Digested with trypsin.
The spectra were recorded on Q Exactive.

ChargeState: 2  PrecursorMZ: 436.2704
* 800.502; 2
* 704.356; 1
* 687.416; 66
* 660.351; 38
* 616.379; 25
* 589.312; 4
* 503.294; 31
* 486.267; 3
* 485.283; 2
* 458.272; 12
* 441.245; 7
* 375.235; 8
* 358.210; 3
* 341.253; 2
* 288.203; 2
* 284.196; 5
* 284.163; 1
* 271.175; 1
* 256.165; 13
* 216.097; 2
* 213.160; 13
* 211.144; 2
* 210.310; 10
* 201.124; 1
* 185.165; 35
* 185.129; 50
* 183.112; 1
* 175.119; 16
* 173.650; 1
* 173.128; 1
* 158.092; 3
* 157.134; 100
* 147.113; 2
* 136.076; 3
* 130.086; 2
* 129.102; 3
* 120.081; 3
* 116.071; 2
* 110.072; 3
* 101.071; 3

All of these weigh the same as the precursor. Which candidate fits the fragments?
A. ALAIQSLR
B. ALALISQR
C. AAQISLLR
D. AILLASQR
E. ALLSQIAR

Answer A: ALAIQSLR. Number of matched b and y ions: 9 for A, 7 for B, 3 for C, 4 for D and 4 for E.

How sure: almost certain
Interpreted peaks:
a2: 157.134
y6: 687.416
b2: 185.129
y4: 503.294
y5: 616.379
y1: 175.119
b3: 256.165
y3: 375.235
y3-17: 358.210
Q immonium: 101.071
y4-17: 486.267
y1-17: 158.092
y4-18: 485.283
y2: 288.203
y7: 800.502
int QS: 216.097
int SL: 201.124
y2-17: 271.175
int SL-18: 183.112
int SL-28: 173.128